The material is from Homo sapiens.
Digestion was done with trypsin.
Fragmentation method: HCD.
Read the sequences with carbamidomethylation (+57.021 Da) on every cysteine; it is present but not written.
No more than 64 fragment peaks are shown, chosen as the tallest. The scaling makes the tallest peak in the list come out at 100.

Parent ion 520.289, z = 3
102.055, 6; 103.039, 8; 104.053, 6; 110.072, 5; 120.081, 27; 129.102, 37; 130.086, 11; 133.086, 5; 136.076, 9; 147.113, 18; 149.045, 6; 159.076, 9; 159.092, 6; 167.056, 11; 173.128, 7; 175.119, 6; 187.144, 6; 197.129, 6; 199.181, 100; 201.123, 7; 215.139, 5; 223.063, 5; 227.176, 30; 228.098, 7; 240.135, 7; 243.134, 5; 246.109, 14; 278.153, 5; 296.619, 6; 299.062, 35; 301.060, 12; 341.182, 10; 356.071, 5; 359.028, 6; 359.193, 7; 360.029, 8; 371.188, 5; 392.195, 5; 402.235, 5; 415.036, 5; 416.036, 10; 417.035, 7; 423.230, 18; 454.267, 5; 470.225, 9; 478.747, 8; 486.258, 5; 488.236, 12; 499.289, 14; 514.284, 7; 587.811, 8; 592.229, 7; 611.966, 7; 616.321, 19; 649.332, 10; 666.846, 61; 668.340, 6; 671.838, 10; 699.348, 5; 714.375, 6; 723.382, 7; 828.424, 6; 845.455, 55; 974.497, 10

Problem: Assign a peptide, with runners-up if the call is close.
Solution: LLTGSLEPVKENMK (0.99)

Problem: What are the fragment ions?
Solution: immonium E (102.06), immonium M (104.05), y1-H2O (129.10), y1-NH3 (130.09), y1 (147.11), int(TG) (159.08), int(SL-CO) (173.13), int(LT-CO) (187.14), int(PV) (197.13), a2 (199.18), int(SL) (201.12), int(LT) (215.14), b2 (227.18), int(TGS-H2O) (228.10), int(LE) (243.13), int(TGS) (246.11), y2 (278.15), int(LTGS) (359.19), y3 (392.20), y7(2+) (423.23), b5-H2O (454.27), y8-H2O(2+) (478.75), prec-H2O(3+) (514.28), y10(2+) (587.81), y11(2+) (616.32), y5 (649.33), y12(2+) (666.85), int(PVKENM) (699.35), y13-H2O(2+) (714.38), y13(2+) (723.38), y7-NH3 (828.42), y7 (845.46), y8 (974.50)